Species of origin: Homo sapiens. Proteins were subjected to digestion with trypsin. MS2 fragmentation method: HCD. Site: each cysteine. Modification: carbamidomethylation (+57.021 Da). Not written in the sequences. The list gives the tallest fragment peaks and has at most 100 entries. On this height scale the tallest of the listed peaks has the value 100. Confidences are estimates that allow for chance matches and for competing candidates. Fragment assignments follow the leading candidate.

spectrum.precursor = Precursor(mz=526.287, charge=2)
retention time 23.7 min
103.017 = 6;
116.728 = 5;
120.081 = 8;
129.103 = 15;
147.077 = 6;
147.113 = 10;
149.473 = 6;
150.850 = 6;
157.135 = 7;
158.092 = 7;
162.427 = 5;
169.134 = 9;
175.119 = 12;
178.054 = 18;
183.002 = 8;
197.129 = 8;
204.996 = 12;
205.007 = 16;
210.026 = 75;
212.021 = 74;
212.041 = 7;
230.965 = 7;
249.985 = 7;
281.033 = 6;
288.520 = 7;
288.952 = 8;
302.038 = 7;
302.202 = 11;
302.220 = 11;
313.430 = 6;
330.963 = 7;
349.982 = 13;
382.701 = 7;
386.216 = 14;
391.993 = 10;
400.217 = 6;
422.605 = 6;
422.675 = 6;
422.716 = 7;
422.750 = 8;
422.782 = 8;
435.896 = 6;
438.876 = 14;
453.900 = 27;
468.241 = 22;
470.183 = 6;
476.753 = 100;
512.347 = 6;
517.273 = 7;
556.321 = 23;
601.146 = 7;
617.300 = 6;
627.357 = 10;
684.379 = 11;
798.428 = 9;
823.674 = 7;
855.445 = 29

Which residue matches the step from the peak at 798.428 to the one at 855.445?
The gap amounts to 57.017; the matching residue is glycine (G) at residue mass 57.021.

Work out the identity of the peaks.
- y1 +R, 175.12
- y4 +GPG, 386.22
- y6 +GL, 556.32
- y7 +A, 627.36
- y8 +G, 684.38
- y9 +N, 798.43
- y10 +G, 855.45
- y11(2+) +P, 476.75
- b2 +VP, 197.13
- y1-NH3, 158.09
- y11-NH3(2+), 468.24
- a2, 169.13

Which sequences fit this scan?
VPGNGAGLGPGR
Assignment confidence: 99%